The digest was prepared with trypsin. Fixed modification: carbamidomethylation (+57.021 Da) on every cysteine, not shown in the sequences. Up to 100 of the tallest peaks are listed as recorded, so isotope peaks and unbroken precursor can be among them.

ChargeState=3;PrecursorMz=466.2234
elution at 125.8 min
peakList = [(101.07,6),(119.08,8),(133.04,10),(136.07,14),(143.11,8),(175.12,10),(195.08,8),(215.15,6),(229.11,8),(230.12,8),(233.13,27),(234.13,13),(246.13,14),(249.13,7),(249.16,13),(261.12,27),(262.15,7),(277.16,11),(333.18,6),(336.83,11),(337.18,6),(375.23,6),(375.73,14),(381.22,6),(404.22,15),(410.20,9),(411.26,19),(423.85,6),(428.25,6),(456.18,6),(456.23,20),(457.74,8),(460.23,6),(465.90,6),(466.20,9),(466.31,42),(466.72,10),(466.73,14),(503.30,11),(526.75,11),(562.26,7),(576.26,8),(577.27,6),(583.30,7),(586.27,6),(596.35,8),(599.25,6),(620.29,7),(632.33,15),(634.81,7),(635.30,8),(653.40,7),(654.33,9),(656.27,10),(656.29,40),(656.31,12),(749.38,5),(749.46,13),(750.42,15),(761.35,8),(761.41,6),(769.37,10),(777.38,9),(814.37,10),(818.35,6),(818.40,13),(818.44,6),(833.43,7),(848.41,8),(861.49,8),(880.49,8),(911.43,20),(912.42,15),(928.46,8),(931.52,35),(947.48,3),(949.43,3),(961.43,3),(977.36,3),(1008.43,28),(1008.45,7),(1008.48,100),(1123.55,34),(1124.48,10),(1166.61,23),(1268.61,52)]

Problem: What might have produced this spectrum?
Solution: GAPYPPCAGDHVR (99%)

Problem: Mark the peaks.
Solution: 101.07 a2+, 133.04 immonium C(cam), 136.07 immonium Y, 175.12 y1+, 411.26 y3+, 456.23 y8++, 460.23 precursor-H2O+++, 562.26 b11++, 577.27 y10-H2O++, 583.30 b6+, 586.27 y10++, 634.81 y11++, 654.33 y6+, 814.37 b8+, 911.43 y8+, 912.42 y8+ 13C, 1008.45 y9+, 1268.61 y11+